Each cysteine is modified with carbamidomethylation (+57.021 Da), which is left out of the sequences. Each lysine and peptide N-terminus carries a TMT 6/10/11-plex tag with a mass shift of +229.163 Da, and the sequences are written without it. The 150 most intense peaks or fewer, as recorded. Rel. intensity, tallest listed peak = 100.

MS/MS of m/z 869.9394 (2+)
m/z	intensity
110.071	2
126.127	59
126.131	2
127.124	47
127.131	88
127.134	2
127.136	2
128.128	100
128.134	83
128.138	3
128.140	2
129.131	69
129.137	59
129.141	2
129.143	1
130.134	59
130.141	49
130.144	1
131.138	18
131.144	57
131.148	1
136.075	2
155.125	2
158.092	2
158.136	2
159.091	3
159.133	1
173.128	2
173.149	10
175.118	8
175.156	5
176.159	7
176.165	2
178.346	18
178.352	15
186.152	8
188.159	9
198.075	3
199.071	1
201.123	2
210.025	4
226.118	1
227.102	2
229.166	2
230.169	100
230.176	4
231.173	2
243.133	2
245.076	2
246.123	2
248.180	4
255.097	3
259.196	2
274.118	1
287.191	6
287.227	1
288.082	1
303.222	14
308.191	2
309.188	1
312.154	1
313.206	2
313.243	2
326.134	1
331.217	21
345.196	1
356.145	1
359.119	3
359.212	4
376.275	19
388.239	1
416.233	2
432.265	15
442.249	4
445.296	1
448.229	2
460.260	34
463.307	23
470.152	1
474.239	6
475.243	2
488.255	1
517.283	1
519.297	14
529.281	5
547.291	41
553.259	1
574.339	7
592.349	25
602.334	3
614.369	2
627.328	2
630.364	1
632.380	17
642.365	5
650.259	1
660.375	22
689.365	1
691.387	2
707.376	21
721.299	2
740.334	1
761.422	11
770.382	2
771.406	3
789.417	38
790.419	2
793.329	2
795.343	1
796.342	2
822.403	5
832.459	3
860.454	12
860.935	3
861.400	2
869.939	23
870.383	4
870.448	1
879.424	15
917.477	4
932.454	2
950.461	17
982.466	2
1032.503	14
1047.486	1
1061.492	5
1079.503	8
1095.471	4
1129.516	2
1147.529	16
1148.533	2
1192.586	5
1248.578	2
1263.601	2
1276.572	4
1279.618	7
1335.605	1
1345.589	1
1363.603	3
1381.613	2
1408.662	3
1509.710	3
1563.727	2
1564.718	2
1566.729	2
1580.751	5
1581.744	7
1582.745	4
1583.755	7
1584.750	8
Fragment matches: 126.127 [reporter ion] | 126.131 [reporter ion] | 127.124 [reporter ion] | 127.131 [reporter ion] | 127.134 [reporter ion] | 127.136 [reporter ion] | 128.128 [reporter ion] | 128.134 [reporter ion] | 128.138 [reporter ion] | 128.140 [reporter ion] | 129.131 [reporter ion] | 129.137 [reporter ion] | 129.141 [reporter ion] | 129.143 [reporter ion] | 130.134 [reporter ion] | 130.141 [reporter ion] | 130.144 [reporter ion] | 131.138 [reporter ion] | 131.144 [reporter ion] | 131.148 [reporter ion] | 173.128 [internal-SL-CO] | 201.123 [internal-SL] | 230.169 [cleaved tag] | 231.173 [cleaved tag iso1] | 243.133 [internal-LE] | 245.076 [internal-DE] | 288.082 [internal-GDD] | 303.222 [a1+] | 331.217 [b1+] | 359.119 [internal-AGDD] | 376.275 [y1+] | 432.265 [a2+] | 442.249 [b2-H2O+] | 445.296 [y2-H2O+] | 460.260 [b2+] | 463.307 [y2+] | 519.297 [a3+] | 529.281 [b3-H2O+] | 547.291 [b3+] | 574.339 [y3-H2O+] | 592.349 [y3+] | 632.380 [a4+] | 642.365 [b4-H2O+] | 660.375 [b4+] | 689.365 [y4-H2O+] | 707.376 [y4+] | 761.422 [a5+] | 771.406 [b5-H2O+] | 789.417 [b5+] | 790.419 [b5+ iso1] | 822.403 [y5+] | 832.459 [a6+] | 860.454 [b6+] | 860.935 [parent-H2O++] | 869.939 [parent++] | 870.448 [parent++ iso1] | 879.424 [y6+] | 917.477 [b7+] | 932.454 [y7-H2O+] | 950.461 [y7+] | 1032.503 [b8+] | 1061.492 [y8-H2O+] | 1079.503 [y8+] | 1129.516 [b9-H2O+] | 1147.529 [b9+] | 1148.533 [b9+ iso1] | 1192.586 [y9+] | 1248.578 [a10+] | 1276.572 [b10+] | 1279.618 [y10+] | 1335.605 [a11+] | 1345.589 [b11-H2O+] | 1363.603 [b11+] | 1408.662 [y11+]
Plausible peptides: {"TESLEAGDDESK": "near certain"}
Explained intensity: 84%
Cleavages seen: 11 of 11
Order not shown by the fragments: none

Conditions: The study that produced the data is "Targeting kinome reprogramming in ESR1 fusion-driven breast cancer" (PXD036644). The study covers Homo sapiens and Mus musculus. Enzymatic digestion was performed using trypsin. Setup: LTQ Orbitrap, HCD.